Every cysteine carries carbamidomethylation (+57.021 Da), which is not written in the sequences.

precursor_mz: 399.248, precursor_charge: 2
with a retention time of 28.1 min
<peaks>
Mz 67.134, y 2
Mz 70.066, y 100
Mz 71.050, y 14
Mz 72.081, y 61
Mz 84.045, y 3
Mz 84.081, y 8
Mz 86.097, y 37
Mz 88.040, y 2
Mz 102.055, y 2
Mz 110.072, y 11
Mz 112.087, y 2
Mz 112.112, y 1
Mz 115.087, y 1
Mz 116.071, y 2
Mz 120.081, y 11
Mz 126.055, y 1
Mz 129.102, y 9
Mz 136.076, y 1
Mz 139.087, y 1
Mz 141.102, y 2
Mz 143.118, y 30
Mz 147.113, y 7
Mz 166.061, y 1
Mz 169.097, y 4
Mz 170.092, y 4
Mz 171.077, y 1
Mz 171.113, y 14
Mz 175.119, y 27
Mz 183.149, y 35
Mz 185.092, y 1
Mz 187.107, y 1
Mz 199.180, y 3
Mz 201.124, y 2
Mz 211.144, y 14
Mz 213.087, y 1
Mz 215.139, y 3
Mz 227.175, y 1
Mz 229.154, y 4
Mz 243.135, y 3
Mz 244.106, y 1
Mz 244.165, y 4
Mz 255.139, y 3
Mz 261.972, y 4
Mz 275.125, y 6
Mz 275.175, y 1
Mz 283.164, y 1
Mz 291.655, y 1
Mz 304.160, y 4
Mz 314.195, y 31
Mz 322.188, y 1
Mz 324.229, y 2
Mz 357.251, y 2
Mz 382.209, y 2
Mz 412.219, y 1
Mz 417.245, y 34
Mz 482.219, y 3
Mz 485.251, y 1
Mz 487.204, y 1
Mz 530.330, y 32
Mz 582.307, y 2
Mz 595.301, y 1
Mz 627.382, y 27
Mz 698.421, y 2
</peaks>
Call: VAPLLER, probability 99%
PTMs: none
Chemical formula: C36H64N10O10
Monoisotopic mass: 796.4807 Da
Share of listed intensity explained: 79%
Species: Canis lupus
Neutral mass: 796.481 Da
Residues the ladder does not order: none
Ion assignments:
<peaks>
Mz 67.134, y 2, assignment ?
Mz 70.066, y 100, assignment immonium P
Mz 71.050, y 14, assignment ?
Mz 72.081, y 61, assignment immonium V
Mz 84.045, y 3, assignment immonium E-H2O
Mz 84.081, y 8, assignment ?
Mz 86.097, y 37, assignment immonium L/I
Mz 88.040, y 2, assignment ?
Mz 102.055, y 2, assignment immonium E
Mz 110.072, y 11, assignment ?
Mz 112.087, y 2, assignment immonium R-NH3
Mz 112.112, y 1, assignment ?
Mz 115.087, y 1, assignment ?
Mz 116.071, y 2, assignment ?
Mz 120.081, y 11, assignment ?
Mz 126.055, y 1, assignment ?
Mz 129.102, y 9, assignment ?
Mz 136.076, y 1, assignment ?
Mz 139.087, y 1, assignment ?
Mz 141.102, y 2, assignment AP-CO internal
Mz 143.118, y 30, assignment a2
Mz 147.113, y 7, assignment ?
Mz 166.061, y 1, assignment ?
Mz 169.097, y 4, assignment AP internal
Mz 170.092, y 4, assignment ?
Mz 171.077, y 1, assignment ?
Mz 171.113, y 14, assignment b2
Mz 175.119, y 27, assignment y1
Mz 183.149, y 35, assignment PL-CO internal
Mz 185.092, y 1, assignment ?
Mz 187.107, y 1, assignment ?
Mz 199.180, y 3, assignment LL-CO internal
Mz 201.124, y 2, assignment ?
Mz 211.144, y 14, assignment PL internal
Mz 213.087, y 1, assignment ?
Mz 215.139, y 3, assignment LE-CO internal
Mz 227.175, y 1, assignment LL internal
Mz 229.154, y 4, assignment ?
Mz 243.135, y 3, assignment LE internal
Mz 244.106, y 1, assignment ?
Mz 244.165, y 4, assignment ?
Mz 255.139, y 3, assignment ?
Mz 261.972, y 4, assignment ?
Mz 275.125, y 6, assignment ?
Mz 275.175, y 1, assignment ?
Mz 283.164, y 1, assignment ?
Mz 291.655, y 1, assignment ?
Mz 304.160, y 4, assignment y2
Mz 314.195, y 31, assignment y5(2+)
Mz 322.188, y 1, assignment ?
Mz 324.229, y 2, assignment PLL internal
Mz 357.251, y 2, assignment ?
Mz 382.209, y 2, assignment ?
Mz 412.219, y 1, assignment ?
Mz 417.245, y 34, assignment y3
Mz 482.219, y 3, assignment ?
Mz 485.251, y 1, assignment ?
Mz 487.204, y 1, assignment ?
Mz 530.330, y 32, assignment y4
Mz 582.307, y 2, assignment ?
Mz 595.301, y 1, assignment ?
Mz 627.382, y 27, assignment y5
Mz 698.421, y 2, assignment y6
</peaks>

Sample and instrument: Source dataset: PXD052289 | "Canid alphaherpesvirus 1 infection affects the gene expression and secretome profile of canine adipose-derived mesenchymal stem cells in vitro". Sampled organism(s): Canis lupus familiaris. Conditioned DMEM low glucose collected 48 h after infection (MOI 0.5) or mock; DTT/iodoacetamide, TCA/deoxycholate precipitation, trypsin digestion; EASY-nLC 1200 2 h gradient, Q Exactive Plus DDA top12; spectral counting. Digest: trypsin. Spectra from Q Exactive Plus.